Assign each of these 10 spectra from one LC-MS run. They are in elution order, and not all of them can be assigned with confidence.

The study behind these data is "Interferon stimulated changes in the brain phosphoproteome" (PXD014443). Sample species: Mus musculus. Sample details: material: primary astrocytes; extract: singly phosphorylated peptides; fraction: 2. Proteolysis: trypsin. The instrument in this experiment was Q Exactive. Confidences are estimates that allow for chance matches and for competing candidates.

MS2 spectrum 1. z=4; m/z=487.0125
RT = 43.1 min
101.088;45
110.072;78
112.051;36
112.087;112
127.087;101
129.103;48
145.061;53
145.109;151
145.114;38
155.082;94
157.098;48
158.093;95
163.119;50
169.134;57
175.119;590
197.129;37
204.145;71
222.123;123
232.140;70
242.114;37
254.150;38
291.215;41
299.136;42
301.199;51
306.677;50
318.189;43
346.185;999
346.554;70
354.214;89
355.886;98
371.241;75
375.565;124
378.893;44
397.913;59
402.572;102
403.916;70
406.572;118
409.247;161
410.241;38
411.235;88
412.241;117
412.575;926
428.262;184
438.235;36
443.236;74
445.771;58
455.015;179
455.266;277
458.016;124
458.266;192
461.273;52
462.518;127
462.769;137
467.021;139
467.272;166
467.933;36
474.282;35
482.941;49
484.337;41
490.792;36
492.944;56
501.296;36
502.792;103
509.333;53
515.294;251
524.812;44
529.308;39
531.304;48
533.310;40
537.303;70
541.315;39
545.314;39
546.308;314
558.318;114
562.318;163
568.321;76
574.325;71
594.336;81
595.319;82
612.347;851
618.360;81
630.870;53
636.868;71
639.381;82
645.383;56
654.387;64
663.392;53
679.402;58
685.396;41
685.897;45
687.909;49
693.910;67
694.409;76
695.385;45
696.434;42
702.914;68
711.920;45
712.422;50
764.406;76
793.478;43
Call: (itraq4)-SGGPPPK(itraq4)RST(ph)PSGPVR
Chance of being right: 80%
Other contenders: (itraq4)-SGGPPPK(itraq4)RS(ph)TPSGPVR (15%)
These differ only in where the modification sits.
Assignments for the leading candidate:
b3: 346.19
y6: 612.35
y1: 175.12
y5: 515.29
y4: 428.26
whole tag: 145.11
p-H3PO4++++ isotope: 462.77
p-H3PO4++++: 462.52
imm R-NH3: 112.09
int GP-CO: 127.09
b8+++: 355.89
y1-NH3: 158.09
int GP: 155.08
y3-NH3: 354.21
y4-NH3: 411.24
y6-NH3: 595.32
b10-H3PO4++: 618.36
y6-H2O: 594.34
y3: 371.24
b4: 443.24
a1: 204.15
b1: 232.14
y12-H3PO4++: 702.91
y11-H3PO4++: 654.39
int PV-CO: 169.13
int SG: 145.06
y6++: 306.68
y7-H3PO4: 695.39
b8-NH3++: 524.81
a3: 318.19
int GPV: 254.15
int PV: 197.13
int PSG: 242.11
int PSGPV: 438.24

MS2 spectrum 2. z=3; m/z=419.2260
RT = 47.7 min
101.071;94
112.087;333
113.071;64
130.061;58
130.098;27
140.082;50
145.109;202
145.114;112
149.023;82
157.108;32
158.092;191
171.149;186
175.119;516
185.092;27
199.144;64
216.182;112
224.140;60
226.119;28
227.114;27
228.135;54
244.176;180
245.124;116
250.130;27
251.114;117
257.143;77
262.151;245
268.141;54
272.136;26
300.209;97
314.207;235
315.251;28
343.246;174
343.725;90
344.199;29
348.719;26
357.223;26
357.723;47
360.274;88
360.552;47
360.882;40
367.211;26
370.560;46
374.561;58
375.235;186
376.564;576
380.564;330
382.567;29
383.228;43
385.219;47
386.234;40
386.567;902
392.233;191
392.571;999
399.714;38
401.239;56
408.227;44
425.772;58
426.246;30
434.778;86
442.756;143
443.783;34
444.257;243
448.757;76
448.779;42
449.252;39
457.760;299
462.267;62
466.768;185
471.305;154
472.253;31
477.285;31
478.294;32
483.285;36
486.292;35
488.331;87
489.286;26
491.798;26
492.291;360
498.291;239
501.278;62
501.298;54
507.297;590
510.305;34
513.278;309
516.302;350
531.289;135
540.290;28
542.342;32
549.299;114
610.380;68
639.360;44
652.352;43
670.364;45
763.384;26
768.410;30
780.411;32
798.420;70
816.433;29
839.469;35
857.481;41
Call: (itraq4)-VVQRS(ph)SLSR
Chance of being right: 50%
Other contenders: (itraq4)-VVQRSS(ph)LSR (50%)
These differ only in where the modification sits.
Assignments for the leading candidate:
p-H3PO4+++: 386.57
y1: 175.12
b8-H3PO4++: 492.29
imm R-NH3: 112.09
y8-H3PO4++: 457.76
y2: 262.15
y4-H2O: 444.26
b4++: 314.21
whole tag: 145.11
y1-NH3: 158.09
b6-H3PO4++: 392.23
y3: 375.24
b1: 244.18
b2: 343.25
b3: 471.31
y5-H3PO4: 531.29
y2-NH3: 245.12
a1: 216.18
imm Q: 101.07
b4-NH3: 610.38
y4: 462.27
y7-H3PO4++: 408.23
b7-H3PO4++: 448.78
y1-H2O: 157.11
y6-H3PO4++: 344.20
a2: 315.25
b5-H3PO4++: 348.72
y3-H2O: 357.22

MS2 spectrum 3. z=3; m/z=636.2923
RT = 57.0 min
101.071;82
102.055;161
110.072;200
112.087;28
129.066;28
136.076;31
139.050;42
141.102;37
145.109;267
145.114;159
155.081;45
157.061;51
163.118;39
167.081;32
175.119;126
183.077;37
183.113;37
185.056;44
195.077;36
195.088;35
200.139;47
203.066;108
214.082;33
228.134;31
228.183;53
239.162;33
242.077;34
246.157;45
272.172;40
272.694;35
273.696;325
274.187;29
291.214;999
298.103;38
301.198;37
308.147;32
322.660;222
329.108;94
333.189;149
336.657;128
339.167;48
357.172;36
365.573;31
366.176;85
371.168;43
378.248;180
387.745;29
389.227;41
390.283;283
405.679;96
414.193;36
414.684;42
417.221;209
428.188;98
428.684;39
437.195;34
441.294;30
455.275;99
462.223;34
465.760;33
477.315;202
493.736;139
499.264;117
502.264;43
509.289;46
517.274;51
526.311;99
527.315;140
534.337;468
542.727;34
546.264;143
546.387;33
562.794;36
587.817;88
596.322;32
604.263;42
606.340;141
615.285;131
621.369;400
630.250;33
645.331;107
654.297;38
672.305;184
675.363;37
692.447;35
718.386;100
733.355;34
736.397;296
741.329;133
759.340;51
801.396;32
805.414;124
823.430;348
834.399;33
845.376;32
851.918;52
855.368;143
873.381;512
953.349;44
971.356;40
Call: (itraq4)-TGNES(ph)GSNLSDSGSVK(itraq4)
Chance of being right: 98%
Assignments:
y1: 291.21
b8-H3PO4: 873.38
y4: 534.34
y5: 621.37
y7: 823.43
y6: 736.40
y2: 390.28
whole tag: 145.11
b3: 417.22
y3: 477.32
b6-H3PO4: 672.31
imm E: 102.06
b4: 546.26
b5-H3PO4: 615.29
y7-H2O: 805.41
int SD: 203.07
y6-H2O: 718.39
b7-H3PO4: 759.34
int NL-CO: 200.14
b1: 246.16
int SD-H2O: 185.06
b8-H2O: 953.35
a3: 389.23
b8: 971.36
y3++: 239.16
int NL: 228.13
y1-NH3: 274.19

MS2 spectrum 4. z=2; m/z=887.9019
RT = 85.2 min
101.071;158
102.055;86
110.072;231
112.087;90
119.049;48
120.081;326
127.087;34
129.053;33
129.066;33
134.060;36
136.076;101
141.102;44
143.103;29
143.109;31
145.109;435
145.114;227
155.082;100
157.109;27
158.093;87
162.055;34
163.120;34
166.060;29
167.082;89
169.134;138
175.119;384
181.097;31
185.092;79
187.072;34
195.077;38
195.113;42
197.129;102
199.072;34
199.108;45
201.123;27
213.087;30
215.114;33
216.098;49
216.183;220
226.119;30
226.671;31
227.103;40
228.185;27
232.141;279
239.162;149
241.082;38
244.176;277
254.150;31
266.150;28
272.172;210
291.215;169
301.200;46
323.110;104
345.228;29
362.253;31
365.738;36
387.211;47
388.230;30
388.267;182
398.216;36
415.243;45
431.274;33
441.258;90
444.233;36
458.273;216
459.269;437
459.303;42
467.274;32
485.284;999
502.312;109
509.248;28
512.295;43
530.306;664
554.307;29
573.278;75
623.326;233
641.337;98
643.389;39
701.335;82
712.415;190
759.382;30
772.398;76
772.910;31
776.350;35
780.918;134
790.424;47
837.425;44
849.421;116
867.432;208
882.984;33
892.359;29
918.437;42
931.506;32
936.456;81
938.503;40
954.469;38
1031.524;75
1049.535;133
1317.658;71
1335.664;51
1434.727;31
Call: (itraq4)-VTNAIS(ph)PESS(ph)PGVGR
Chance of being right: 95%
Assignments:
y5: 485.28
b4: 530.31
b3: 459.27
whole tag: 145.11
y1: 175.12
y2: 232.14
b1: 244.18
a1: 216.18
y9-H3PO4: 867.43
b6-H3PO4: 712.42
a4: 502.31
int PG: 155.08
y7-H3PO4: 641.34
imm R-NH3: 112.09
b3-H2O: 441.26
y1-NH3: 158.09
imm E: 102.06
int TN: 216.10
int PE-CO: 199.11
b4-H2O: 512.30
b8-H3PO4: 938.50
int PE: 227.10
b5: 643.39
int PG-CO: 127.09
y2-NH3: 215.11
a3: 431.27
int PGV: 254.15
y4: 388.23
y6-H3PO4: 554.31
b2: 345.23
y1-H2O: 157.11

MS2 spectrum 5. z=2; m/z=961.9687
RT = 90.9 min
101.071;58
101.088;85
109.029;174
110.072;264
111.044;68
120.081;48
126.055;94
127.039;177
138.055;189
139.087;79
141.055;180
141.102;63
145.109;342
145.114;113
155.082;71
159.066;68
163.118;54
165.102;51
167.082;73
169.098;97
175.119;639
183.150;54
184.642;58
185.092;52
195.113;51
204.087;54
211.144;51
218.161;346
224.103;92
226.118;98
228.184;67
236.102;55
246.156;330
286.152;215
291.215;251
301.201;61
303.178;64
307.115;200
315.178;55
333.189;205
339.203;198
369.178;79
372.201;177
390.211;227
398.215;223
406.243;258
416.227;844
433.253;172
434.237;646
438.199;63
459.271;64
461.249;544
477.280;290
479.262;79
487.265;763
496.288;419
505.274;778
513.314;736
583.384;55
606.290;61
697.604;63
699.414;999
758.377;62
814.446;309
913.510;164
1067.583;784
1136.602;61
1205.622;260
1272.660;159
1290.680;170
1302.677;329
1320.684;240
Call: (itraq4)-TSTAPSS(ph)PGVDSVPLQR
Chance of being right: 90%
Other contenders: (itraq4)-TSTAPS(ph)SPGVDSVPLQR (10%)
These differ only in where the modification sits.
Assignments for the leading candidate:
y6: 699.41
b3-H2O: 416.23
y10: 1067.58
b4: 505.27
b4-H2O: 487.27
y4: 513.31
b3: 434.24
y1: 175.12
y4-NH3: 496.29
a1: 218.16
whole tag: 145.11
b1: 246.16
y7: 814.45
a4: 477.28
a3: 406.24
y13-H3PO4: 1320.68
y2-NH3: 286.15
b2: 333.19
int PLQ: 339.20
y8: 913.51
int AP: 169.10
int PGVD: 369.18
int PS-H2O: 167.08
int PG: 155.08
y2: 303.18
int AP-CO: 141.10
b7-H3PO4: 758.38
y11-H3PO4: 1136.60
imm Q: 101.07
b2-H2O: 315.18
int PL-CO: 183.15
int PS: 185.09
int PL: 211.14

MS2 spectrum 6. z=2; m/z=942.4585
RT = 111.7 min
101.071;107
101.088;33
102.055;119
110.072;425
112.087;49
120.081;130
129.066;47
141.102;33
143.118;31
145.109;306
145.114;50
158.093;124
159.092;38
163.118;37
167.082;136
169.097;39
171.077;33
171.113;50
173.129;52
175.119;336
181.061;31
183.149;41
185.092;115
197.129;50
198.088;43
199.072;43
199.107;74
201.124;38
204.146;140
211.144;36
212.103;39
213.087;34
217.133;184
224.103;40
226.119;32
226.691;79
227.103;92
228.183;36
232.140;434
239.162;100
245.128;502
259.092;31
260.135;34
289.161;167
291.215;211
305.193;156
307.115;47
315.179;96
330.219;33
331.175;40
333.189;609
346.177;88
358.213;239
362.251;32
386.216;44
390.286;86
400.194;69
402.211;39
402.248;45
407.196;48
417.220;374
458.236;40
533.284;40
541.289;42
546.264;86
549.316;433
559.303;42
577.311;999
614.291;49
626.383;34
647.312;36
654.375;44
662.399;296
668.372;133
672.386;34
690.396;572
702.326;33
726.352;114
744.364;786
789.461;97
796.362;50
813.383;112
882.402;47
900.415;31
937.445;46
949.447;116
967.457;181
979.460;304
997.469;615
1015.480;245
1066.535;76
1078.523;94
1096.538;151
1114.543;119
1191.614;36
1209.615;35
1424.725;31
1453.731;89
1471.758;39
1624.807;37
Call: (itraq4)-STPFIVPSS(ph)PTEQGGR
Chance of being right: 95%
Assignments:
b4: 577.31
y7: 744.36
y10-H3PO4: 997.47
b2: 333.19
b5: 690.40
int PF: 245.13
b1: 232.14
a4: 549.32
y4: 417.22
y1: 175.12
whole tag: 145.11
a5: 662.40
int PFI: 358.21
int PF-CO: 217.13
y3: 289.16
a2: 305.19
y11-H3PO4: 1096.54
a1: 204.15
int PS-H2O: 167.08
imm F: 120.08
y1-NH3: 158.09
imm E: 102.06
int PS: 185.09
y7-H2O: 726.35
y8-H3PO4: 813.38
imm Q: 101.07
b6: 789.46
b2-H2O: 315.18
y14-H3PO4: 1453.73
int TPF: 346.18
y5: 546.26
int TP: 199.11
y4-NH3: 400.19
int TP-CO: 171.11
int VP: 197.13
imm R-NH3: 112.09
y8-H3PO4++: 407.20
a3: 402.25
b4-H2O: 559.30
y6: 647.31
y12-H3PO4: 1209.62
b5-H2O: 672.39
y9-H3PO4: 900.42

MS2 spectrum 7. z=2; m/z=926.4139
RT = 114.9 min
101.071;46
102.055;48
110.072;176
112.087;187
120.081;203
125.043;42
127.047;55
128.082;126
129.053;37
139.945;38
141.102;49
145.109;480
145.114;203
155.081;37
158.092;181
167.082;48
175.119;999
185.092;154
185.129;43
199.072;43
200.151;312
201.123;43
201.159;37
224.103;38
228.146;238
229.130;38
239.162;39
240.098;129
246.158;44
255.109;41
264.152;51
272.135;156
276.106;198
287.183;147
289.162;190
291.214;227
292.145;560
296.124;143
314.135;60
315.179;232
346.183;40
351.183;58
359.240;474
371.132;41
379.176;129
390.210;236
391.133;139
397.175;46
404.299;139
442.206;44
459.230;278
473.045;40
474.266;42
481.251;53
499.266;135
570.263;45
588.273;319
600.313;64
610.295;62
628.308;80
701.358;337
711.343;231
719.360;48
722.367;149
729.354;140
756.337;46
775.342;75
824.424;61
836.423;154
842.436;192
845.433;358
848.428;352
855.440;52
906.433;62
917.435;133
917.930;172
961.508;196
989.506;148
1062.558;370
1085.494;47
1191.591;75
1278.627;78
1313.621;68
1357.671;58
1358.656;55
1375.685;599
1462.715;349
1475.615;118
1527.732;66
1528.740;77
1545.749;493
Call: (itraq4)-M(ox)SPSETLFLES(ph)TNR
Chance of being right: 85%
Other contenders: none of these (15%)
Assignments:
y1: 175.12
y12-H3PO4: 1375.69
b1: 292.15
whole tag: 145.11
y9-H3PO4: 1062.56
y7-H3PO4: 848.43
y13-H3PO4: 1462.72
y6-H3PO4: 701.36
y5-H3PO4: 588.27
y4-H3PO4: 459.23
y3: 390.21
b2-CH4SO: 315.18
imm F: 120.08
y8-H3PO4: 961.51
b7-CH4SO: 842.44
y2: 289.16
imm R-NH3: 112.09
y1-NH3: 158.09
y2-NH3: 272.14
int SP: 185.09
b8-CH4SO: 989.51
int PSE-H2O: 296.12
b6-CH4SO: 729.35
b4-CH4SO: 499.27
b2: 379.18
b5-CH4SO: 628.31
y11-H3PO4: 1278.63
b6-H2O: 775.34
y10-H3PO4: 1191.59
b7: 906.43
int PSE: 314.14
a2: 351.18
a1: 264.15
imm E: 102.06
int SP-H2O: 167.08

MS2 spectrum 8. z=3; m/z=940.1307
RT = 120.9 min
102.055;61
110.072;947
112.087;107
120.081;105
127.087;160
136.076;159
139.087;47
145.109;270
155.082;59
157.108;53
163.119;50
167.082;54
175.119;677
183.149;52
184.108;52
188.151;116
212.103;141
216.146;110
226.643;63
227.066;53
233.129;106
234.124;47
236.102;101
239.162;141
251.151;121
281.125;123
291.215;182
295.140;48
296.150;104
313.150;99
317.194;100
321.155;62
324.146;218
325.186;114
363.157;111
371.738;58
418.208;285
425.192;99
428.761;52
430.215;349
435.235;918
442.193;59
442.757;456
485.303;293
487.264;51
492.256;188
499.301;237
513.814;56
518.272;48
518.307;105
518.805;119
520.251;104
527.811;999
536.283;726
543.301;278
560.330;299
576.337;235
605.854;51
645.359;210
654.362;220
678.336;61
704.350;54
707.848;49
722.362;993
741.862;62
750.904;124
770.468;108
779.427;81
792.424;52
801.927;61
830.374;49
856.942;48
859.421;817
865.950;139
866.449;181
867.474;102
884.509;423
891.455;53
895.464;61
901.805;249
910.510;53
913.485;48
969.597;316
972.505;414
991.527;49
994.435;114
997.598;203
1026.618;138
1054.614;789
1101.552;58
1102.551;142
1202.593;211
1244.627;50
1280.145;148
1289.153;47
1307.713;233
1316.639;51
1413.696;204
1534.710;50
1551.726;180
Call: (itraq4)-ATSRPINLGPSS(ph)PNTEIHWTPYR
Chance of being right: 98%
Assignments:
b9++: 527.81
y5: 722.36
imm H: 110.07
y3: 435.24
y6: 859.42
b9: 1054.61
y4: 536.28
y1: 175.12
b7++: 442.76
b7: 884.51
y7: 972.51
y6++: 430.22
a8: 969.60
b4: 560.33
y3-NH3: 418.21
b4-NH3: 543.30
whole tag: 145.11
b8++: 499.30
b10++: 576.34
b12-H3PO4: 1307.71
b12-H3PO4++: 654.36
int HW: 324.15
y9: 1202.59
y11: 1413.70
b8: 997.60
int GP-CO: 127.09
imm Y: 136.08
int PN: 212.10
a9: 1026.62
int IH: 251.15
b9-H2O++: 518.81
a1: 188.15
int PIN: 325.19
b1: 216.15
b6: 770.47
imm R-NH3: 112.09
int HW-CO: 296.15
b7-NH3: 867.47
b2: 317.19
int PNT: 313.15
int HWT: 425.19
y2-NH3: 321.16
y12-H3PO4++: 741.86
imm E: 102.06
int PNTE: 442.19
int GP: 155.08
y8: 1101.55
y5-H2O: 704.35
y1-H2O: 157.11
int PN-CO: 184.11
y10: 1316.64
y4-H2O: 518.27
int PNT-H2O: 295.14

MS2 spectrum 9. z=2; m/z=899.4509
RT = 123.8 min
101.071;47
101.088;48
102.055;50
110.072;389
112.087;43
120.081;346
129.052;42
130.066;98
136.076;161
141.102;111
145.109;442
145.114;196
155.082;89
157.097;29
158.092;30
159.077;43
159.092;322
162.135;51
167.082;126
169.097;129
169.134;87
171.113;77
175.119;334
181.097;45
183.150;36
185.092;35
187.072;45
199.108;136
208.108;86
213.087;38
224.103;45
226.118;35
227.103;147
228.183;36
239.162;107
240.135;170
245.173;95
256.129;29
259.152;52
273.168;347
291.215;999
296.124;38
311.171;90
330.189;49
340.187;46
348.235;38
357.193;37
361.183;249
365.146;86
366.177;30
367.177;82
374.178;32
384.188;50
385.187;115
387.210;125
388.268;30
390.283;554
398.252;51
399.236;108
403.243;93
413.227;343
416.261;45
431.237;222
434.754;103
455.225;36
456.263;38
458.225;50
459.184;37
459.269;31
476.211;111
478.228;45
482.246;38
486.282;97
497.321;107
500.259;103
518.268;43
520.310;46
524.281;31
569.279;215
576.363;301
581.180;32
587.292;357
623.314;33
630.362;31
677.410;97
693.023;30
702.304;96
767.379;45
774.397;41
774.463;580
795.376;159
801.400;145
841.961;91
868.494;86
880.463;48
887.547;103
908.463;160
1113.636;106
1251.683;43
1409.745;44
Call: (itraq4)-QGTSS(ph)PELPTWVK(itraq4)
Chance of being right: 95%
Assignments:
y1: 291.22
y5: 774.46
y2: 390.28
whole tag: 145.11
b5-H3PO4: 587.29
b1: 273.17
b3-H2O: 413.23
imm W: 159.09
y3: 576.36
b3: 431.24
int PTW: 385.19
y8: 1113.64
y6: 887.55
b4-H2O: 500.26
y4: 677.41
a1: 245.17
a3: 403.24
int PTW-H2O: 367.18
imm E: 102.06
b2: 330.19
imm Q: 101.07
int PEL: 340.19
b4: 518.27

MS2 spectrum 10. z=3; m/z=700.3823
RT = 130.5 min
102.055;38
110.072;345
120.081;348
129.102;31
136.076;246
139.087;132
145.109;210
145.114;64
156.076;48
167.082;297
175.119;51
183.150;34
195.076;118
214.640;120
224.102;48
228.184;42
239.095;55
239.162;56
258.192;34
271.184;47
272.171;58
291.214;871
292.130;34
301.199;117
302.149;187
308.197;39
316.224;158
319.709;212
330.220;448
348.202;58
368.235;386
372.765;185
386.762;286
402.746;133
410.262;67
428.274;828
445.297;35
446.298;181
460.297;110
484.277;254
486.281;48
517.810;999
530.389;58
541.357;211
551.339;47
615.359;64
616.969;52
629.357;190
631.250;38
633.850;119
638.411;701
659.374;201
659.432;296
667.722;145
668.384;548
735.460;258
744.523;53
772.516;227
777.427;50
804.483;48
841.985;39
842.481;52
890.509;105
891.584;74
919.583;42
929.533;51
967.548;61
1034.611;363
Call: (itraq4)-LK(itraq4)ELFDYS(ph)PPLHK(itraq4)
Chance of being right: 99%
Assignments:
b6++: 517.81
y1: 291.21
y2: 428.27
y4: 638.41
b3++: 330.22
y5++: 368.24
b6: 1034.61
imm F: 120.08
imm H: 110.07
b3: 659.43
b4++: 386.76
y5: 735.46
y7-H3PO4++: 484.28
imm Y: 136.08
b4: 772.52
y4++: 319.71
y3: 541.36
whole tag: 145.11
p-H3PO4+++: 667.72
y6-H3PO4++: 402.75
y2++: 214.64
b8-H3PO4++: 633.85
b5++: 460.30
a5: 891.58
y2-H2O: 410.26
y7-H3PO4: 967.55
b2: 530.39
int PLH: 348.20
a4: 744.52
y6-H3PO4: 804.48
y3++: 271.18
b5: 919.58
int PPL: 308.20
imm E: 102.06
b1: 258.19